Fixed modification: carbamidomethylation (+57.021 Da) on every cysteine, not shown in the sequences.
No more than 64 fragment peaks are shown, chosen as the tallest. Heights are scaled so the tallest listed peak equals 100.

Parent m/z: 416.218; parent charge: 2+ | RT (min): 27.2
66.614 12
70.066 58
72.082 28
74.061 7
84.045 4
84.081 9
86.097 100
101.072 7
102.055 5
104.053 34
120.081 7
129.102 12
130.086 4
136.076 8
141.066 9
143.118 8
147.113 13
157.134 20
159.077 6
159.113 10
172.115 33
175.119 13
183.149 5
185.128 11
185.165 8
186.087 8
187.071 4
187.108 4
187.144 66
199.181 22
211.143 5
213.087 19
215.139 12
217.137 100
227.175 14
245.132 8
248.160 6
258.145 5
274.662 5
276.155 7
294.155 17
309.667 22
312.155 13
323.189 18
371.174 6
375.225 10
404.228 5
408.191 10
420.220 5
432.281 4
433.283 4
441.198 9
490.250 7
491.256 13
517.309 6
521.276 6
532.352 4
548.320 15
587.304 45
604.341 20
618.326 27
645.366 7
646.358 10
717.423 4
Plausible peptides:
- MLPDVEK 99%
Formula: C36H62N8O12S
Intensity explained: 52%
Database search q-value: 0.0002
Source protein: histidine kinase (MXAN_4640, Q1D3G7)
Position in protein: 795-801
Measured neutral mass: 830.421 Da
Ion assignments:
147.113 y1+
276.155 y2+
375.225 y3+
490.250 y4+
587.304 y5+
294.155 y5++
245.132 b2+
129.102 y1-H2O+
130.086 y1-NH3+
258.145 y2-H2O+
217.137 a2+
183.149 int. LP-CO
211.143 int. LP
213.087 int. PD
312.155 int. PDV
441.198 int. PDVE
70.066 immonium P
72.082 immonium V
84.045 immonium E-H2O
84.081 immonium K-NH3
86.097 immonium L/I
102.055 immonium E
104.053 immonium M

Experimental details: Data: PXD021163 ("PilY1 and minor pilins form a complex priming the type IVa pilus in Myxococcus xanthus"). The sample was obtained from Myxococcus xanthus DK 1622. Recorded for this sample: strain: DK1622 derivative. The proteins were cleaved with trypsin. Which instrument? Q Exactive.